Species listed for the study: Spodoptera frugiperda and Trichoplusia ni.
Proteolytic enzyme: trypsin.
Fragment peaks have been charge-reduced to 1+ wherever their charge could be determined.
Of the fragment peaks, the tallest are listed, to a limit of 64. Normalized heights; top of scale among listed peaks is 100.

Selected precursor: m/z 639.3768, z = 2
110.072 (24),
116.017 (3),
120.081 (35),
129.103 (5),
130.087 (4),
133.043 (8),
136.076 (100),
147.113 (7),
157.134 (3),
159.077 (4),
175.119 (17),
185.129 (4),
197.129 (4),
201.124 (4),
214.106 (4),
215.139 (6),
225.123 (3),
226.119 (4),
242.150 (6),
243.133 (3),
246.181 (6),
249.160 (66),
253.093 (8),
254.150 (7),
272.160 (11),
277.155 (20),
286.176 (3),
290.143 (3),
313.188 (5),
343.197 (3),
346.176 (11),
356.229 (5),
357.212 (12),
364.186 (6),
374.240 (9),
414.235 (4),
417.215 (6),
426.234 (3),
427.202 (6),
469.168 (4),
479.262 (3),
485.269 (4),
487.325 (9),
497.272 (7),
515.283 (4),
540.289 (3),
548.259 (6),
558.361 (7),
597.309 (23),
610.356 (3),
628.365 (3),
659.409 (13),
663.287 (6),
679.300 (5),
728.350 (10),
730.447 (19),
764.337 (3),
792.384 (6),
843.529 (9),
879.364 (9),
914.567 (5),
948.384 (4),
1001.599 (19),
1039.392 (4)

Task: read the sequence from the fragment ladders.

Precursor neutral mass is 1276.739 Da (m/z 639.3768, charge state 2+).

Stepping through the y ions from the C-terminus, beginning from water plus a proton (19.018):
y1 147.113: +128.095 = K
y2 246.181: +99.068 = V
y3 374.240: +128.059 = Q
y4 487.325: +113.085 = L/I
y5 558.361: +71.036 = A
y6 659.409: +101.048 = T
y7 730.447: +71.038 = A
y8 843.529: +113.082 = L/I
y9 914.567: +71.038 = A
y10 1001.599: +87.032 = S
The whole peptide (MH+) lies 276.15 above the last y ion, matching possibly L/I + Y (order not shown)

b ions, from the N-terminus, starting at a proton (1.007):
b2 277.155: +276.148 = possibly L/I + Y (order not shown)
b3 364.186: +87.031 = S

That gives {276.148}SALATALQVK; these steps do not settle the rest. Leu and Ile weigh the same, so both are written L.

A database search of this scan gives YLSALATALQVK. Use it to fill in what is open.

- YL: calculated 276.147, observed 276.148
The whole peptide comes to 1276.739 Da, against 1276.739 measured.

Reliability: firm
Peak annotations: 147.113 -> y1+, 246.181 -> y2+, 374.240 -> y3+, 487.325 -> y4+, 558.361 -> y5+, 659.409 -> y6+, 730.447 -> y7+, 843.529 -> y8+, 914.567 -> y9+, 1001.599 -> y10+, 277.155 -> b2+, 364.186 -> b3+, 129.103 -> y1-H2O+, 130.087 -> y1-NH3+, 356.229 -> y3-H2O+, 357.212 -> y3-NH3+, 346.176 -> b3-H2O+, 417.215 -> b4-H2O+, 249.160 -> a2+, 157.134 -> AL-CO internal, 159.077 -> SA internal, 185.129 -> AL internal, 201.124 -> LS internal, 242.150 -> LQ internal, 254.150 -> LSA-H2O internal, 272.160 -> LSA internal, 286.176 -> LAT internal, 313.188 -> ALQ internal, 343.197 -> SALA internal, 414.235 -> TALQ internal, 136.076 -> Y immonium